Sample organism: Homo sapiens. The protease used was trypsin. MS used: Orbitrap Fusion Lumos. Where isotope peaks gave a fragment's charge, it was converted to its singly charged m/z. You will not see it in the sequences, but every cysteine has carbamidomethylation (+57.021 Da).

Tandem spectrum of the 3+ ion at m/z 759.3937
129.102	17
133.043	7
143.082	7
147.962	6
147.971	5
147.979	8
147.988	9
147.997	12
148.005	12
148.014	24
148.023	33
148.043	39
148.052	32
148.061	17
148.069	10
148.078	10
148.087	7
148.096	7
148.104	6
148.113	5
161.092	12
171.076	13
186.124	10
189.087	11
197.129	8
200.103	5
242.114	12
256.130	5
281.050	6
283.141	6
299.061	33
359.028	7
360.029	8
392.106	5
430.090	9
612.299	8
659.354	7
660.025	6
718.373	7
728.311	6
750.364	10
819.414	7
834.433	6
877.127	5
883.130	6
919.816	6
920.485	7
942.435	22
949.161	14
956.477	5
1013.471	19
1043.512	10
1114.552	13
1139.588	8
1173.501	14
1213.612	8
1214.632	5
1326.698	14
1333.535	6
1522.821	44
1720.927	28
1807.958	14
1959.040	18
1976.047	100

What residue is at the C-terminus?
That is lysine (K).

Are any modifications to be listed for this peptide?
No modifications to list.

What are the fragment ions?
  129.102 y1-18
  256.130 internal-PAS
  283.141 b3-18
  659.354 y19(3+)
  718.373 y6
  819.414 y7
  956.477 y8
  1043.512 y9
  1114.552 y10
  1213.612 y11
  1326.698 y12
  1522.821 y14
  1720.927 y16
  1807.958 y17
  1959.040 y19-17
  1976.047 y19

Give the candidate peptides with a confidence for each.
1. DGKPASPTPVIVASHTANKEEK	fairly high